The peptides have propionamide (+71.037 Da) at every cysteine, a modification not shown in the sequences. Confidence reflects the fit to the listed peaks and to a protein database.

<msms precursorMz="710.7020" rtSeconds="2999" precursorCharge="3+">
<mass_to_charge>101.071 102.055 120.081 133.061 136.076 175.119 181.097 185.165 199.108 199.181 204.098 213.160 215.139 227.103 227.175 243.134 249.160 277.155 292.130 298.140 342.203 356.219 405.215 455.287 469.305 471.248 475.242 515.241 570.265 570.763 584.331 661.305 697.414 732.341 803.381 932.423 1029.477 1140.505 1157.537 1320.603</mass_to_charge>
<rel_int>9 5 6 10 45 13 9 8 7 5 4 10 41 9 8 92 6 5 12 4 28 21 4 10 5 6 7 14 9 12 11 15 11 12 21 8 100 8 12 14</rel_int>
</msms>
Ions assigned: {"175.119": "y1", "475.242": "y3", "661.305": "y5", "732.341": "y6", "803.381": "y7", "932.423": "y8", "1029.477": "y9", "515.241": "y9++", "1157.537": "y10", "1320.603": "y11", "243.134": "b2", "342.203": "b3", "455.287": "b4", "584.331": "b5", "697.414": "b6", "1140.505": "y10-NH3", "570.265": "y10-H2O++", "570.763": "y10-NH3++", "215.139": "a2", "185.165": "int VL-CO", "199.108": "int PE-CO", "199.181": "int LL-CO", "213.160": "int VL", "227.103": "int PE", "227.175": "int LL", "249.160": "int LY-CO", "277.155": "int LY", "292.130": "int YQ", "298.140": "int PEA", "356.219": "int LEL", "405.215": "int LYQ", "469.305": "int LELL", "471.248": "int EVLE", "101.071": "Imm-Q", "102.055": "Imm-E", "136.076": "Imm-Y"}
Proposed sequence: IEVLELLYQPEAAGEYHR, secure
Modified residues: none
Chemical formula: C97H148N24O30
Monoisotopic mass: 2129.0793 Da
Mass error: +2.3 ppm
Stretches of unproven order: I1-E2, G14-E15, Y16-H17

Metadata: Digestion protease: trypsin. Measurements were performed with Q Exactive as the instrument.